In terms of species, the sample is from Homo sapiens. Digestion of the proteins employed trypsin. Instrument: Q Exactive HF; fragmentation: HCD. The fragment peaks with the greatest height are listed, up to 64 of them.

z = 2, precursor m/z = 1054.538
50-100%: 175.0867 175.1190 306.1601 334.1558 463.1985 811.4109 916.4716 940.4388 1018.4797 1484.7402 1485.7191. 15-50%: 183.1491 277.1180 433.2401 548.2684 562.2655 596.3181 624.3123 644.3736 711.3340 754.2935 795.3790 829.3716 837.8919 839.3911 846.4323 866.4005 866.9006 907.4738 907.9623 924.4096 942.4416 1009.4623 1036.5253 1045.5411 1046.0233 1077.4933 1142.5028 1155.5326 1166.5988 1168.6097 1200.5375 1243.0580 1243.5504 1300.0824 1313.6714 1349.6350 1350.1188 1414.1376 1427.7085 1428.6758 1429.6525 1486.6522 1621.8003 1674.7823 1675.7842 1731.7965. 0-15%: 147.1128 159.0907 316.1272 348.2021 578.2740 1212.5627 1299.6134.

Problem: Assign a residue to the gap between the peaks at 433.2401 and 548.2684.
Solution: The residue mass of aspartate (D) is 115.0269, which matches the gap of 115.0283.

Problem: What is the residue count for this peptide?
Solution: It contains 19 residues.

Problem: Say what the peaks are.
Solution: 147.1128 y1 +K, 433.2401 y4 +NTA, 548.2684 y5 +D, 711.3340 y6 +Y, 839.3911 y8 +GA, 940.4388 y9 +T, 1166.5988 y11 +LL, 1313.6714 y12 +F, 1427.7085 y13 +N, 1484.7402 y14 +G, 1621.8003 y15 +H, 811.4109 y15^2, 916.4716 y17^2 +PI, 277.1180 b2 +FE, 624.3123 b5 +PIH, 795.3790 b7 +GN, 942.4416 b8 +F, 1168.6097 b10 +LL, 907.4738 y17-H2O^2, 907.9623 y17-NH3^2, 596.3181 a5, 1046.0233 p-NH3^2, 348.2021 int(PIH)

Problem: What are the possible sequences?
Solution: FEPIHGNFLLTGAYDNTAK 90%

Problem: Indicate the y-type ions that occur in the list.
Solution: y1, y4, y5, y6, y8, y9, y11, y12, y13, y14, y15 and y17.

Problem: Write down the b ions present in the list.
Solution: b2, b5, b7, b8 and b10.